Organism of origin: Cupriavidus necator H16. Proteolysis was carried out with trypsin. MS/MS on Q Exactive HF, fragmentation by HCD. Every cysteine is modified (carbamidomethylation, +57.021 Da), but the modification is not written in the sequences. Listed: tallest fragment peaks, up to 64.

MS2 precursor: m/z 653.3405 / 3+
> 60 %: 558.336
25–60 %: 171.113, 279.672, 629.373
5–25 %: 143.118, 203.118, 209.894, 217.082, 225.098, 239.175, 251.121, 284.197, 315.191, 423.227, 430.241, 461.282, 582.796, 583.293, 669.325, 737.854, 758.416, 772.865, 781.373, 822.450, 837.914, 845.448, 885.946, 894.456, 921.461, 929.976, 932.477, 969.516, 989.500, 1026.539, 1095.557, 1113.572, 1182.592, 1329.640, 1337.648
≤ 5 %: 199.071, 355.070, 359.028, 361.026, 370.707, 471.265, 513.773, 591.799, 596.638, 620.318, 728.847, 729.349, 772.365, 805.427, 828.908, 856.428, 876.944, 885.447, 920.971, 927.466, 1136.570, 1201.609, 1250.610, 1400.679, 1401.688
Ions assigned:
y4 461.282
y5 558.336
y5²⁺ 279.672
y6 629.373
y6²⁺ 315.191
y7 758.416
y8 845.448
y8²⁺ 423.227
y9 932.477
y10 989.500
y11 1136.570
y12 1250.610
y13 1337.648
y13²⁺ 669.325
y14²⁺ 737.854
y15²⁺ 781.373
y16²⁺ 837.914
y17²⁺ 894.456
y17³⁺ 596.638
y18²⁺ 929.976
y18³⁺ 620.318
b2 171.113
b3 284.197
b8 822.450
b9 969.516
b10 1026.539
b10²⁺ 513.773
b11 1113.572
b13 1329.640
b14 1400.679
y7-H2O²⁺ 370.707
y14-H2O²⁺ 728.847
y14-NH3²⁺ 729.349
y15-H2O²⁺ 772.365
y15-NH3²⁺ 772.865
y16-H2O²⁺ 828.908
y17-H2O²⁺ 885.447
y17-NH3²⁺ 885.946
y18-H2O²⁺ 920.971
y18-NH3²⁺ 921.461
b8-NH3 805.427
b11-H2O 1095.557
b12-H2O 1182.592
b12-H2O²⁺ 591.799
a2 143.118
internal-SE-H2O 199.071
internal-SE 217.082
internal-SH 225.098
b14 M+1 1401.688
Interpretation: VALLSHSNFGSSEAPSARK, 0.99
Modified residues: none
Mass error: -1.1 ppm
Share of listed intensity explained: 88%
Source protein: Malic enzyme (NAD-binding) (maeA, Q0K6Z3)
Protein's organism: Cupriavidus necator
Residues whose order the peaks leave open: S16-K19